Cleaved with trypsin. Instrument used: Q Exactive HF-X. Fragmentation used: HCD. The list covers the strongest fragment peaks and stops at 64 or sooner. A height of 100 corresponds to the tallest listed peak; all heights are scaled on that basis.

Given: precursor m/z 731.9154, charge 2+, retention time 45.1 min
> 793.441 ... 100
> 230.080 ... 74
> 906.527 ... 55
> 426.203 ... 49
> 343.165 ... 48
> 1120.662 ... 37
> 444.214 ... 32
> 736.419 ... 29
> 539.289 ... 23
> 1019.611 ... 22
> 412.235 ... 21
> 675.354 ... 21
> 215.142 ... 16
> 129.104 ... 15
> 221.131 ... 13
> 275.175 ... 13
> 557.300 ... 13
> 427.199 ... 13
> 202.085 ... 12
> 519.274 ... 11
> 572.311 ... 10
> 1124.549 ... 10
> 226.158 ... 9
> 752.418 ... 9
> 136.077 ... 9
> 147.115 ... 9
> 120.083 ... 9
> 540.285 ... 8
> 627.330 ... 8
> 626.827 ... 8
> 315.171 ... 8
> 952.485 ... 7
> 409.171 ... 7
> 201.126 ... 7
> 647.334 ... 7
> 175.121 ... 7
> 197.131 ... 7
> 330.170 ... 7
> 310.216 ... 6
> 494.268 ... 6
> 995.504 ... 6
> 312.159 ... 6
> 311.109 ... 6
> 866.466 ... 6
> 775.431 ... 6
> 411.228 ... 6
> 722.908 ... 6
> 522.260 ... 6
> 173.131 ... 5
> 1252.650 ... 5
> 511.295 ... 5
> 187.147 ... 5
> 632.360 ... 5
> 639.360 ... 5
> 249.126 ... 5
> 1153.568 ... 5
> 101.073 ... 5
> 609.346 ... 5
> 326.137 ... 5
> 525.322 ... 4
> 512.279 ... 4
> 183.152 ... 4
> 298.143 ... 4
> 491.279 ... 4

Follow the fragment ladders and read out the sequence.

The neutral mass calculated from the precursor m/z 731.9154 and charge 2+ is 1461.816 Da.

With water plus a proton (19.018) as the starting point, the y ladder from the C-terminus reads:
y1 147.115: +128.097 = K
y? 275.175: +128.060 = a mass that would fit Q, or A + G
y? 412.235: +137.060 = H
y? 525.322: +113.087 = L/I
y? 639.360: +114.038 = N
y? 736.419: +97.059 = P
y? 793.441: +57.022 = G
y? 906.527: +113.086 = L/I
y? 1019.611: +113.084 = L/I
y? 1120.662: +101.051 = T
From the last y ion up to MH+: 342.16 = a mass that would fit R + W

b ladder from the N-terminus, baseline proton = 1.007:
b2 230.080: +229.073 = a mass that would fit D + N
b3 343.165: +113.085 = L/I
b4 444.214: +101.049 = T
b5 557.300: +113.086 = L/I

What the steps support is {229.073}LTLLGPNLH{128.060}K; they leave the rest open. Any L could be I.

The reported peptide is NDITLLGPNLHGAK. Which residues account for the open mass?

- ND: calculated 229.070, observed 229.073
- GA: calculated 128.059, observed 128.060
Its calculated mass is 1461.794 Da, and the precursor gives 1461.816.

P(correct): 99%
Explained peaks: 129.104 (y1-H2O), 147.115 (y1), 187.147 (internal IT-CO), 197.131 (internal IT-H2O), 201.126 (y2-NH3), 202.085 (a2), 215.142 (internal IT), 230.080 (b2), 275.175 (y3), 312.159 (internal DIT-H2O), 315.171 (a3), 326.137 (b3-NH3), 330.170 (internal DIT), 343.165 (b3), 412.235 (y4), 426.203 (b4-H2O), 444.214 (b4), 519.274 (internal PNLHG), 525.322 (y5), 539.289 (b5-H2O), 557.300 (b5), 639.360 (y6), 722.908 (parent-H2O++), 736.419 (y7), 793.441 (y8), 906.527 (y9), 1019.611 (y10), 1120.662 (y11)
Looks chimeric with: LPKEENPFLGYR [z=2] - 175.121 (y1), 752.418 (y6), 866.466 (y7), 995.504 (y8), 1124.549 (y9), 1252.650 (y10)